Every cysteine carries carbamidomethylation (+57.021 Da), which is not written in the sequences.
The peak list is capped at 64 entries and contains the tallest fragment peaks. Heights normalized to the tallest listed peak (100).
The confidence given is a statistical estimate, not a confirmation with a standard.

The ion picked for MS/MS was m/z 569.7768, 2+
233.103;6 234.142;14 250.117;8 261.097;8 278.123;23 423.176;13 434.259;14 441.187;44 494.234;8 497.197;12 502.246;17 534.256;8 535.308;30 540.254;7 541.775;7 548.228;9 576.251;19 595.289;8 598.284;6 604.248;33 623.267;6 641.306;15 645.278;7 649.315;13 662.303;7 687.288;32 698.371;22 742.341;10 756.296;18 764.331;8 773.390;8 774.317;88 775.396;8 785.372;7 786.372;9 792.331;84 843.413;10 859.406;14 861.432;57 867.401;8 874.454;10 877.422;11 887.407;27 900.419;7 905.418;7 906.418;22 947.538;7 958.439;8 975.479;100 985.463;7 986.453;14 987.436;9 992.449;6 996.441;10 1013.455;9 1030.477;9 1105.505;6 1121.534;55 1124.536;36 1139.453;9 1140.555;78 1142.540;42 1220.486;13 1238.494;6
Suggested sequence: (+26)-HNYYTSISK
Chance of being right: 0.85
Calculated monoisotopic mass: 1137.5455 Da | Backbone bonds with an ion: 8 of 8 | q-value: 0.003 | Taxon: Mus musculus
Fragment ions: y2 234.142, b2-NH3 261.097, b2 278.123, b3-H2O 423.176, y4 434.259, b3 441.187, y5 535.308, b4 604.248, b5-H2O 687.288, y6 698.371, a6 764.331, b6-H2O 774.317, b6 792.331, y7-H2O 843.413, y7 861.432, a7 877.422, b7-H2O 887.407, b7 905.418, y8-NH3 958.439, y8 975.479, b8 992.449

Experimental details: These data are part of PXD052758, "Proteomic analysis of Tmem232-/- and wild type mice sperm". Species of origin: Mus musculus. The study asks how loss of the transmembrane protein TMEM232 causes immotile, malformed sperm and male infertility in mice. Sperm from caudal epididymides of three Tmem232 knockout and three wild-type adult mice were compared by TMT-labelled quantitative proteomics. The sample: material: sperm from caudal epididymis; time: 8 weeks old; multiplexed genotypes: Tmem232 knockout and wild type. Proteins were proteolysed with trypsin. For these measurements the instrument was timsTOF Pro. The peak lists were processed by MaxQuant, which moves fragments of known charge to their 1+ m/z.